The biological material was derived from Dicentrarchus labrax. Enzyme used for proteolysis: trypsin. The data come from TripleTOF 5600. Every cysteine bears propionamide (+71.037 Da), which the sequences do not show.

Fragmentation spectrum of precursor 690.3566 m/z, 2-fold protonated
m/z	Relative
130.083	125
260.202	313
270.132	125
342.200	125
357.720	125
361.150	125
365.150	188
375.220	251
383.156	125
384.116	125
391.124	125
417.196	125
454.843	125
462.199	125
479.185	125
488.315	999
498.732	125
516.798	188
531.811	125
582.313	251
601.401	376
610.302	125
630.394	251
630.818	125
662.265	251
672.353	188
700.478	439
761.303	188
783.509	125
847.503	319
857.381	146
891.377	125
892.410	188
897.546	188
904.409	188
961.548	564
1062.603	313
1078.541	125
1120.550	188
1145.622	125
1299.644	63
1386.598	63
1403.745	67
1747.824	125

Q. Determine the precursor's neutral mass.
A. M = (m/z − 1.00728) × 2 = 1378.699 Da.

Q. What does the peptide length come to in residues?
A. A total of 12 residues.

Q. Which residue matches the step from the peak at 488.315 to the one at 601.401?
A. The observed gap, 113.086, agrees with the residue mass of leucine or isoleucine (L/I), 113.084.

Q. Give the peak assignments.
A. y2 at 260.202, y3 at 375.220, y4 at 488.315, y5 at 601.401, y6 at 700.478, y7 at 847.503, y8 at 961.548, y9 at 1062.603, y9++ at 531.811, y10++ at 582.313, b8 at 892.410, b10 at 1120.550, y7-CH4SO at 783.509, y8-CH4SO at 897.546, y10-H2O at 1145.622, b7-H2O at 761.303

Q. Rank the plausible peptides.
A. ESTTNM[Oxidation]VILDIK [99%]

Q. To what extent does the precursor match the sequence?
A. The calculated value is m/z 690.3580, and the resulting error is -2.0 ppm.

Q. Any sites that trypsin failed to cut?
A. There are none.

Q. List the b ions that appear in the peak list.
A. b8 and b10.